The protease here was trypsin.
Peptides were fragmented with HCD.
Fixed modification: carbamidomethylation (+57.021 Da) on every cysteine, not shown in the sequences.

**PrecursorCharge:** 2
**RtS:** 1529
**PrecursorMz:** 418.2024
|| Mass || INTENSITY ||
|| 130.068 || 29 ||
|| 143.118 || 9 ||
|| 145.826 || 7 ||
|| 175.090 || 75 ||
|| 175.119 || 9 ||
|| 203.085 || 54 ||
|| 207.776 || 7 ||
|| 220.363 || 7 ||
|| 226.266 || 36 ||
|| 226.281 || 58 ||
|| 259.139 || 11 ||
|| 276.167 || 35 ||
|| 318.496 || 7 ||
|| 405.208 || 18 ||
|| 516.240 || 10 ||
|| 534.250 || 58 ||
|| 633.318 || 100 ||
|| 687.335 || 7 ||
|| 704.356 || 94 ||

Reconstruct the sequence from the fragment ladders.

Precursor neutral mass is 834.390 Da (m/z 418.2024, charge state 2+).

y ladder, starting at 19.018 for water plus a proton, read from the C-terminus:
y1 175.119: +156.101 = R
y2 276.167: +101.048 = T
y3 405.208: +129.041 = E
y4 534.250: +129.042 = E
y5 633.318: +99.068 = V
y6 704.356: +71.038 = A
MH+ minus the last y ion: 131.04 = M

The matching peptide is MAVEETR; 834.391 Da is its calculated mass.

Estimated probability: 0.99
Ion assignments: 175.090 a2, 175.119 y1, 203.085 b2, 259.139 y2-NH3, 276.167 y2, 405.208 y3, 516.240 y4-H2O, 534.250 y4, 633.318 y5, 687.335 y6-NH3, 704.356 y6